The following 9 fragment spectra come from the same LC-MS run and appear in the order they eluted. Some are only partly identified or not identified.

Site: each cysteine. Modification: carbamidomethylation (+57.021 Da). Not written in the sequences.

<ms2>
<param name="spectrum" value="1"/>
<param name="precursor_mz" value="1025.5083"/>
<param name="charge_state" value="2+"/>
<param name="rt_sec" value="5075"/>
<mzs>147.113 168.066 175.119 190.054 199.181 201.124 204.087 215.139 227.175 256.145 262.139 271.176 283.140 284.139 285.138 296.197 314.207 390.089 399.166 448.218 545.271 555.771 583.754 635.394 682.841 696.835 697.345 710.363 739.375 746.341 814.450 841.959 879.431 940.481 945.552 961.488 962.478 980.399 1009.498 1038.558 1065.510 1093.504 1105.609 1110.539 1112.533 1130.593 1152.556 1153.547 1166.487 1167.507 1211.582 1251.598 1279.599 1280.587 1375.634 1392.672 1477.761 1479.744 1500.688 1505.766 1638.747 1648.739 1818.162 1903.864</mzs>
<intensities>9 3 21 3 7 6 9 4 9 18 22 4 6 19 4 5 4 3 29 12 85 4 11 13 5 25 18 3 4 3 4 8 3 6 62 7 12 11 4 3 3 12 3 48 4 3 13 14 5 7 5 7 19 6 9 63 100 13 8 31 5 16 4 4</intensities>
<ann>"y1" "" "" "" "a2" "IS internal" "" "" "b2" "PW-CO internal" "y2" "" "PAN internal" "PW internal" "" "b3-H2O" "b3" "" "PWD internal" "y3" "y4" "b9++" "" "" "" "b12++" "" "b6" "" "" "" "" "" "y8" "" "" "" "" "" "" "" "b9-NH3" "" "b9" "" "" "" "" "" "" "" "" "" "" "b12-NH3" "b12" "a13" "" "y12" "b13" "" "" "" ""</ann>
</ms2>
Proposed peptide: LISVHCERDPANIPWDK 0.99
Molecular formula: C90H140N26O27S; Theoretical neutral mass: 2049.0102 Da; Precursor mass error: -4.0 ppm; Bonds covered: 10 of 16; Observed mass: 2049.002 Da; Stretches of unproven order: V4-H5, E7-D9, P10-N12

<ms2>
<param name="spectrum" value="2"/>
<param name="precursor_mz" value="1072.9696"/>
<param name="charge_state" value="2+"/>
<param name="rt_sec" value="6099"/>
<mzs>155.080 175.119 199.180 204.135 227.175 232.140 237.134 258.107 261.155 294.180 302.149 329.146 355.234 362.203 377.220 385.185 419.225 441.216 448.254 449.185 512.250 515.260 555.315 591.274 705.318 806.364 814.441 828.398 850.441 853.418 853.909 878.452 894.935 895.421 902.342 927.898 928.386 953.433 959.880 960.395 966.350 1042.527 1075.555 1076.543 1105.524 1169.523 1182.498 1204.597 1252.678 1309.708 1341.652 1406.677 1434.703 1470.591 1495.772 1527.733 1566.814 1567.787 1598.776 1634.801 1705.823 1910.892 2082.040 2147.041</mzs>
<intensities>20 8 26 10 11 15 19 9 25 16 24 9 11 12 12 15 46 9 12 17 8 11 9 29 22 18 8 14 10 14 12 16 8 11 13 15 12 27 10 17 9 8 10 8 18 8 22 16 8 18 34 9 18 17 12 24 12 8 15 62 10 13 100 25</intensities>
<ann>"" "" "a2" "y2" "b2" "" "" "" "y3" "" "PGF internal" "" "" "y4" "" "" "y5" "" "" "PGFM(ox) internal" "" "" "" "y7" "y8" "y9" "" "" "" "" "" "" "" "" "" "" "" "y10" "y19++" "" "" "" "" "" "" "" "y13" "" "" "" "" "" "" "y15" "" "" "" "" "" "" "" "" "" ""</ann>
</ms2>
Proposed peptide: IIPGFM(ox)CQGGDFTNGDGTGGK 0.99
Molecular formula: C90H137N25O32S2; Theoretical neutral mass: 2143.9303 Da; Precursor mass error: -2.6 ppm; Bonds covered: 11 of 20; Observed mass: 2143.925 Da; Stretches of unproven order: P3-M6, C7-Q8, G9-D11, G15-D16, G20-K21

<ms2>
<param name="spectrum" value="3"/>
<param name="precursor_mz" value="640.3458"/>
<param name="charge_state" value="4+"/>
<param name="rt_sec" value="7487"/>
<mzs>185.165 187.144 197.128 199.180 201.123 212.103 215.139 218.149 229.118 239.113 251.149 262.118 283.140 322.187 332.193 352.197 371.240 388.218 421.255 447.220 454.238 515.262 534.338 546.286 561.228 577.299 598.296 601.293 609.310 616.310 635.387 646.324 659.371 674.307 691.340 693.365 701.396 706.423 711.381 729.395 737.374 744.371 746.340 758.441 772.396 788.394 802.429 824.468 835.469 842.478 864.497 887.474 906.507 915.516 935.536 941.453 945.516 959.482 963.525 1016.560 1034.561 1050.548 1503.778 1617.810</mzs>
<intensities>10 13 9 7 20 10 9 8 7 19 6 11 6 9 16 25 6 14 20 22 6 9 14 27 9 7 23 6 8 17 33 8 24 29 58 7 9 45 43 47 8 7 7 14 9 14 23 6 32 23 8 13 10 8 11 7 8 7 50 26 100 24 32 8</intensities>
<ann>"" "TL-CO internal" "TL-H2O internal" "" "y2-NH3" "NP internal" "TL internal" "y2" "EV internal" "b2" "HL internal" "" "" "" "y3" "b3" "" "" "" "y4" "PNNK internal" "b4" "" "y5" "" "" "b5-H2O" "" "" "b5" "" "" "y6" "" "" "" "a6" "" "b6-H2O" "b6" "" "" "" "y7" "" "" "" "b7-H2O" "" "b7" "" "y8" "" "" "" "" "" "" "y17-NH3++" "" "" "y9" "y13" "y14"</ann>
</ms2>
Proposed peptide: THLYTLIVNPNNKYEVLVDNAK 0.99
Molecular formula: C116H184N30O35; Theoretical neutral mass: 2557.3540 Da; Precursor mass error: +0.0 ppm; Bonds covered: 16 of 21; Observed mass: 2557.354 Da; Stretches of unproven order: T1-H2, P10-K13, A21-K22

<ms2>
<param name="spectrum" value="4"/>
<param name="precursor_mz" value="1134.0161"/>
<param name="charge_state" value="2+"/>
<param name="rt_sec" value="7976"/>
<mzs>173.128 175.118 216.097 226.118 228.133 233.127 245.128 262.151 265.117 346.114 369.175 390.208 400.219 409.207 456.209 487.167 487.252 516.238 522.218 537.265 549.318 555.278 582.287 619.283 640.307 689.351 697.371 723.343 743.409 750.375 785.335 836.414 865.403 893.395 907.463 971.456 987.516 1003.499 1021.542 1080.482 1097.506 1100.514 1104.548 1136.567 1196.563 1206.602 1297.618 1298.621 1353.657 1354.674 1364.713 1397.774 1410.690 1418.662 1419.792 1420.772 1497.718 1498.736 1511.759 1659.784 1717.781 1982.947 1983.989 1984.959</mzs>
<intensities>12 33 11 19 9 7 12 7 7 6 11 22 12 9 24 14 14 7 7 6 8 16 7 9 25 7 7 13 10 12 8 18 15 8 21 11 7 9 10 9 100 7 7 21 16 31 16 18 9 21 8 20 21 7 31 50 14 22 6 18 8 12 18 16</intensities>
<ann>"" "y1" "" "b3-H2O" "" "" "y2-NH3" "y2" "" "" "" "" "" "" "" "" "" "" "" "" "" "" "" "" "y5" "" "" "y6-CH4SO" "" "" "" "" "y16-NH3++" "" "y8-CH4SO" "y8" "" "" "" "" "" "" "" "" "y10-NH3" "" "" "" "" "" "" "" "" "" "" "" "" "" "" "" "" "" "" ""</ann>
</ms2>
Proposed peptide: VGSYNGQGSFGELALM(ox)YNTSR 0.60
Observed mass: 2266.018 Da

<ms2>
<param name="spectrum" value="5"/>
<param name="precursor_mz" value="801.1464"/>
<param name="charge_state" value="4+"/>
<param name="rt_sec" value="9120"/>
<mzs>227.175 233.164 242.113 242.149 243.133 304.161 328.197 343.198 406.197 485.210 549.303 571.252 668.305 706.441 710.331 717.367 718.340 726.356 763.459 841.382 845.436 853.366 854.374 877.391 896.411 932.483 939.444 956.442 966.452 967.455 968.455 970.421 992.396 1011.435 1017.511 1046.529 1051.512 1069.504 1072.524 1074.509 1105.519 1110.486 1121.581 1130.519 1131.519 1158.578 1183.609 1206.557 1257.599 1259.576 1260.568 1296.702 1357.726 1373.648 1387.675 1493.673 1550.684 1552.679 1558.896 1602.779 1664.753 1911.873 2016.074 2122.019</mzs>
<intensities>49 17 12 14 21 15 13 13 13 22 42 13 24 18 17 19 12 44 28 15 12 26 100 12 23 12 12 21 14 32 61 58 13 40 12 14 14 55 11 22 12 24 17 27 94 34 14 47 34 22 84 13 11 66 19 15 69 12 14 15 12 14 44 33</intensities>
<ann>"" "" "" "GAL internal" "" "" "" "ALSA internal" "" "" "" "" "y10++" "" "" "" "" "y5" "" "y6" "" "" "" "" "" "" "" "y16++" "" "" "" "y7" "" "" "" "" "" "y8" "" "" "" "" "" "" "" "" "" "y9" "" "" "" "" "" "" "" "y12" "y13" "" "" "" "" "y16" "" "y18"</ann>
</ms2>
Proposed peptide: GGGALSAVAATHSPITFIGTGEHVEDFEQFR 0.90
Molecular formula: C142H213N39O46; Theoretical neutral mass: 3200.5527 Da; Precursor mass error: +1.2 ppm; Bonds covered: 10 of 30; Observed mass: 3200.556 Da; Stretches of unproven order: G1-S13, P14-I15, T16-I18, T20-G21, F27-R31

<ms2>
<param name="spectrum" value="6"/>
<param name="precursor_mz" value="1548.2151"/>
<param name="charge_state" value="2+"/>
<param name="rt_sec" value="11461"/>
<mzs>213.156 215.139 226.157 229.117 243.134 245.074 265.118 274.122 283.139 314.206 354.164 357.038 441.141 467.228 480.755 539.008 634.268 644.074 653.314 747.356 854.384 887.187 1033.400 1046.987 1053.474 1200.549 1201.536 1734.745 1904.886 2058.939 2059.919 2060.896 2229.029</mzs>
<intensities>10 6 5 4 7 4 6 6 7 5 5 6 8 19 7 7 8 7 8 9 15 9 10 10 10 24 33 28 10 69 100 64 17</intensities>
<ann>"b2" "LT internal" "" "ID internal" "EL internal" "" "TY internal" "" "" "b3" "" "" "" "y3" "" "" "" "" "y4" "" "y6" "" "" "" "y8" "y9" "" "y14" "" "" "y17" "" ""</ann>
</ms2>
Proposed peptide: VLTYTDELTPIDSSCSIFQASNWYER 0.90
Molecular formula: C137H203N33O47S; Theoretical neutral mass: 3094.4230 Da; Precursor mass error: -2.4 ppm; Bonds covered: 9 of 25; Observed mass: 3094.416 Da; Stretches of unproven order: V1-L2, Y4-T9, P10-D12, S13-I17, Q19-A20, S21-N22, Y24-R26

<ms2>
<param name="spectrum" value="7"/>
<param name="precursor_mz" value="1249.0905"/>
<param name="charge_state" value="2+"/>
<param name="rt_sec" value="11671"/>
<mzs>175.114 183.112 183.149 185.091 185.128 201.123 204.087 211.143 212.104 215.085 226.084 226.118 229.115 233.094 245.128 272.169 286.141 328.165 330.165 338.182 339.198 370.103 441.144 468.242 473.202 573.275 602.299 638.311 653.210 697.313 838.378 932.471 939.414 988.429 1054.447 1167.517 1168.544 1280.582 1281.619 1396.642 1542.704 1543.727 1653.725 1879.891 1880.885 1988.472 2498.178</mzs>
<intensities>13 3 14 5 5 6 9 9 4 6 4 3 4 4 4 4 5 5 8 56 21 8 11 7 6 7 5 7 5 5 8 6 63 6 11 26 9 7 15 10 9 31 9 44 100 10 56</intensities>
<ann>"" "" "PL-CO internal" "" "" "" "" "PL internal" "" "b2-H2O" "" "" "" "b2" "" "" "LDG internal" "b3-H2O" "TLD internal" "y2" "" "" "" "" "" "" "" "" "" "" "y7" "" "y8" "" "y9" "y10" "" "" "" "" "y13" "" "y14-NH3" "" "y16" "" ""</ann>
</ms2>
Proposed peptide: MTLDGVPLQFDILDTAGQEDYR 0.90
Molecular formula: C109H169N27O38S; Theoretical neutral mass: 2496.1843 Da; Precursor mass error: -7.1 ppm; Bonds covered: 8 of 21; Observed mass: 2496.166 Da; Stretches of unproven order: M1-T2, L3-V6, P7-Q9, F10-I12, A16-D20, Y21-R22

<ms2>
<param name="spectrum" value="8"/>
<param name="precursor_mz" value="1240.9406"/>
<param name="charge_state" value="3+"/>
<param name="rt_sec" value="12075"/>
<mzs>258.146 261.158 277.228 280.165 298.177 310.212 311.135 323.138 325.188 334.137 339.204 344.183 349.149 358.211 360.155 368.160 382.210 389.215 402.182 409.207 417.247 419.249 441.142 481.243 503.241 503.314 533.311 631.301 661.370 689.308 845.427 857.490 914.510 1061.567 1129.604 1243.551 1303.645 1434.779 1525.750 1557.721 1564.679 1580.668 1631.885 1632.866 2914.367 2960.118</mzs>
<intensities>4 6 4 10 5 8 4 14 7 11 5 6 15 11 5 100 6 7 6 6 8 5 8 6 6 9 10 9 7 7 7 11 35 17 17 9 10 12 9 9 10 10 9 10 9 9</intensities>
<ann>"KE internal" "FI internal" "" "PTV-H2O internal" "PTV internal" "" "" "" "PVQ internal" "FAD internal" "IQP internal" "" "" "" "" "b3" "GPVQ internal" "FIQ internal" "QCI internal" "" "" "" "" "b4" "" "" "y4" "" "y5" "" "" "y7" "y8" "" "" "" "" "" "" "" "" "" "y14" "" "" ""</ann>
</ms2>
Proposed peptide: GYFIQPTVFADVSDEM(ox)CIAKEEIFGPVQCILK 0.90
Molecular formula: C168H258N38O51S3; Theoretical neutral mass: 3719.7925 Da; Precursor mass error: +2.0 ppm; Bonds covered: 7 of 31; Observed mass: 3719.800 Da; Stretches of unproven order: G1-F3, Q5-I18, A19-F24, P26-V27, C29-K32

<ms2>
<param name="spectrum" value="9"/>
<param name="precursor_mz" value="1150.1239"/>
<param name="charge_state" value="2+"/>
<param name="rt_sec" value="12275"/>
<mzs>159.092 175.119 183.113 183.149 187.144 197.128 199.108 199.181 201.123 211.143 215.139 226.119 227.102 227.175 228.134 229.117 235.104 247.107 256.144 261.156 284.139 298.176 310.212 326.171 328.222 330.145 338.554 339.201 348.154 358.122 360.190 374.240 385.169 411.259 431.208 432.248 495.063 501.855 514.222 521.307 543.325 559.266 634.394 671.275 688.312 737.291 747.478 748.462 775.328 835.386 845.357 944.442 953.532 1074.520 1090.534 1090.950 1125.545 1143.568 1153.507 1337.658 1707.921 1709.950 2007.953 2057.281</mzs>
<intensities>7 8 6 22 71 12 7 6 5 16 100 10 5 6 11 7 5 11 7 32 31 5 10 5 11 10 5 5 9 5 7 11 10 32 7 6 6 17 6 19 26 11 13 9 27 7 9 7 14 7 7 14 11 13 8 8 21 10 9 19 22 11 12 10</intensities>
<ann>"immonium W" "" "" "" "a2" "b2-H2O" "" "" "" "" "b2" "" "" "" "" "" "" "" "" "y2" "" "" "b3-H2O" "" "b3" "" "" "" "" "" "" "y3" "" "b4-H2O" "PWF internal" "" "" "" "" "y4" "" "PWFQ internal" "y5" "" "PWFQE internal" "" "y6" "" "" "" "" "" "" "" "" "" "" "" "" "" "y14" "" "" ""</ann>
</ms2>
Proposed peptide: TIITYPWFQESSVILFLNK 0.90
Molecular formula: C112H167N23O29; Theoretical neutral mass: 2298.2300 Da; Precursor mass error: +1.4 ppm; Bonds covered: 8 of 18; Observed mass: 2298.233 Da; Stretches of unproven order: T1-I2, T4-Y5, P6-V13, N18-K19

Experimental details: This sample is of Schistosoma mansoni origin. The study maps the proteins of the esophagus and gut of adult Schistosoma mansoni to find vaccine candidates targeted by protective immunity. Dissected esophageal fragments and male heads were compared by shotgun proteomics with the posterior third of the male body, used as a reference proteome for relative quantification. The sample: material: male posterior third (back end); time: adult, 45 days after mouse infection; sex: male. The peptides come from proteins digested with trypsin.